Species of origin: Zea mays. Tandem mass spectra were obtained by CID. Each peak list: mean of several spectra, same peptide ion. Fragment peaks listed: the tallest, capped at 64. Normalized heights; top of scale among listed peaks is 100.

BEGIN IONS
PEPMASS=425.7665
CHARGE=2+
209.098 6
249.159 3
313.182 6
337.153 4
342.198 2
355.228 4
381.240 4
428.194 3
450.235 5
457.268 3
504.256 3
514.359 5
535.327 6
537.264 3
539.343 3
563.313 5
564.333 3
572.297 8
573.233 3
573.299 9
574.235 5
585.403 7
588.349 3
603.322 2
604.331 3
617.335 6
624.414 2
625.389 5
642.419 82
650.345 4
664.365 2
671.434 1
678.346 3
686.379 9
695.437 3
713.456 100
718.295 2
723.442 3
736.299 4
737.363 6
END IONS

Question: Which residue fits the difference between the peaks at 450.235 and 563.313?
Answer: Between the peaks lies a gap of 113.078, matching leucine or isoleucine (L/I), for which the residue mass is 113.084.

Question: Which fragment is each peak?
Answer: b2 209.10; internal AGAL 313.18; b4 337.15; internal GALL 355.23; b5 450.24; y4 514.36; a6 535.33; b6 563.31; y5 585.40; y6-NH3 625.39; y6 642.42; y7 713.46

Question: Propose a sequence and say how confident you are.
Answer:
1) HAGALLLR 99%

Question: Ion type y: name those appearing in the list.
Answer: y4, y5, y6 and y7.

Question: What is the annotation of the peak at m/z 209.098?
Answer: The ion b2 accounts for m/z 209.098: the first 2 residues (HA), charge 1+.

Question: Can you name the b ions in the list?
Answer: b2, b4, b5 and b6.